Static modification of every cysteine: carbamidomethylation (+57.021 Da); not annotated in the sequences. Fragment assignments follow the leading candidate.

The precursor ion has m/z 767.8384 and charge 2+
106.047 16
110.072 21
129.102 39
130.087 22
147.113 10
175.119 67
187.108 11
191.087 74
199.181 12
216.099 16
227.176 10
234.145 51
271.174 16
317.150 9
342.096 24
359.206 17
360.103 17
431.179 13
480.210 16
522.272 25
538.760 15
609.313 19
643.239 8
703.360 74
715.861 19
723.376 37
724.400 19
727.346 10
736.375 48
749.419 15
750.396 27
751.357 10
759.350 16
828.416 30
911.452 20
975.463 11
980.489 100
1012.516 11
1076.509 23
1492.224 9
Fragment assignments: 110.072 -> immonium H | 129.102 -> y1-H2O | 130.087 -> y1-NH3 | 147.113 -> y1 | 234.145 -> y2 | 342.096 -> b3-H2O | 360.103 -> b3 | 431.179 -> internal DDVT | 538.760 -> y10²⁺ | 828.416 -> y8 | 911.452 -> y9-CH4SO | 975.463 -> y9 | 1076.509 -> y10
Best match: EDDVTM(ox)GHEATVSK [high]
Elemental formula: C61H99N17O27S | Theoretical neutral mass: 1533.6617 Da | Intensity explained: 29% | Cleavages seen: 6 of 13 | Neutral mass: 1533.662 Da | Residues the ladder does not order: E1-D3, G7-V12

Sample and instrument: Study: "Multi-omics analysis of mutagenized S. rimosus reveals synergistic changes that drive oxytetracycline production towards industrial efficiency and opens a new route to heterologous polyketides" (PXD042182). The biological material was derived from Streptomyces rimosus subsp. rimosus. Sample details: material: cells. The peptides come from proteins digested with trypsin. The instrument in this experiment was Q Exactive HF. These are deconvoluted peaks, so an ion of higher charge, the precursor included, can appear at its 1+ m/z.